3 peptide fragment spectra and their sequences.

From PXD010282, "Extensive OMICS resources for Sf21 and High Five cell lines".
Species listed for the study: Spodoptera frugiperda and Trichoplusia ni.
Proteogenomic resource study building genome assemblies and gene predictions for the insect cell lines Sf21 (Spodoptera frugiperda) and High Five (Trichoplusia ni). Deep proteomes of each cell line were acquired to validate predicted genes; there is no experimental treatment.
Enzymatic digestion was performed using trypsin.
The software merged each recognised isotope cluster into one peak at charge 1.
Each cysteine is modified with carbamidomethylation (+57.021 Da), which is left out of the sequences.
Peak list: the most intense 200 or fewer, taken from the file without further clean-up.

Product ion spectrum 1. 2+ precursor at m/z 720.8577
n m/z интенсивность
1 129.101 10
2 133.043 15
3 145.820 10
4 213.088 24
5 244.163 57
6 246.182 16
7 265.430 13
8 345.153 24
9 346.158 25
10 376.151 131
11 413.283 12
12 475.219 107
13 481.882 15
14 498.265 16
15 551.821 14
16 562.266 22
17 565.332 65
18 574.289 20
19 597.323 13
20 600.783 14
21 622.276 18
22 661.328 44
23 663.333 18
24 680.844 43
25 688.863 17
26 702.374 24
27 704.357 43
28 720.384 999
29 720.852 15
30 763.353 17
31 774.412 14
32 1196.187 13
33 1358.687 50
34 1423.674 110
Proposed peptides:
1. QLCQHIVGM[+15.9949]NPK: fairly confident, 90%
Precursor neutral mass: 1439.701 Da
Fragment ions:
- 129.10: y1-18
- 133.04: imm C(cam)
- 244.16: y2
- 498.27: y5-64
- 562.27: y5
- 661.33: y6
- 688.86: precursor-64^2
- 763.35: b6-17
- 774.41: y7

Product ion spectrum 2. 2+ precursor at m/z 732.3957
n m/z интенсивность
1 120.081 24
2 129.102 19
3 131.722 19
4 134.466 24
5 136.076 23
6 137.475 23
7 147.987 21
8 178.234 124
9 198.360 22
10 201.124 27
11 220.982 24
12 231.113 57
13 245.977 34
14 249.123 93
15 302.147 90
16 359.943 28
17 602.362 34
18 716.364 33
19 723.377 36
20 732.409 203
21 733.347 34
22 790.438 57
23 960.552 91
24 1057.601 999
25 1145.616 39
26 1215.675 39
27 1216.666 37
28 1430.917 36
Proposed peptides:
1. FTASPGLSTADLKR: fairly confident, 90%
Precursor neutral mass: 1462.777 Da
Fragment ions:
- 120.08: imm F
- 201.12: internal-LS
- 231.11: b2-18
- 249.12: b2
- 302.15: b3-18
- 602.36: y5
- 723.38: precursor-18^2
- 790.44: y7
- 960.55: y9
- 1057.60: y10
- 1215.68: y12

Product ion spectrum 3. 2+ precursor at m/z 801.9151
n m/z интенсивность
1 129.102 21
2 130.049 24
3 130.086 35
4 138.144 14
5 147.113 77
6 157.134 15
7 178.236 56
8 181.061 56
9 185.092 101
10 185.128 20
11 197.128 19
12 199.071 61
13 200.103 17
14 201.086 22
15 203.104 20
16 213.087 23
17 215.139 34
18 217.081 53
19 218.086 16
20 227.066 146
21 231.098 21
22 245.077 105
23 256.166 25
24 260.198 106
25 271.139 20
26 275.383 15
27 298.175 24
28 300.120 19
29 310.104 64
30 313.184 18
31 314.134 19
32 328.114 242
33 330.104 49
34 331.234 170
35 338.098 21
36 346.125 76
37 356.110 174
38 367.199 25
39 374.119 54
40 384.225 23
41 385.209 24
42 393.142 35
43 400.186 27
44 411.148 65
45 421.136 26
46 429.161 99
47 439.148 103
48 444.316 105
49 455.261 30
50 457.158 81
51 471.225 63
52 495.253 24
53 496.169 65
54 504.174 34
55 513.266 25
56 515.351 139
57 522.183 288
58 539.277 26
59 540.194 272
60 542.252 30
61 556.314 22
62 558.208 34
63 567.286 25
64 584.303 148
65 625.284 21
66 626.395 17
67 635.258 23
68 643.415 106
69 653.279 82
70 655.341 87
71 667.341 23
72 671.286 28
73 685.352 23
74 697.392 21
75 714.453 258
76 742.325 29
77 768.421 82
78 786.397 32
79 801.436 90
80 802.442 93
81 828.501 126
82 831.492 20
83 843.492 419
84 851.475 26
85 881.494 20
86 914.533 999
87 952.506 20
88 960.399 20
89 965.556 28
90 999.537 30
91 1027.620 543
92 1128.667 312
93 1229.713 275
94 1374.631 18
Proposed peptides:
1. DEIDSADITQLAALK: fairly confident, 90%
Precursor neutral mass: 1601.816 Da
Fragment ions:
- 129.10: y1-18
- 130.09: y1-17
- 147.11: y1
- 217.08: a2
- 218.09: a2 M+1
- 227.07: b2-18
- 245.08: b2
- 260.20: y2
- 331.23: y3
- 515.35: y5
- 626.40: y6-17
- 643.42: y6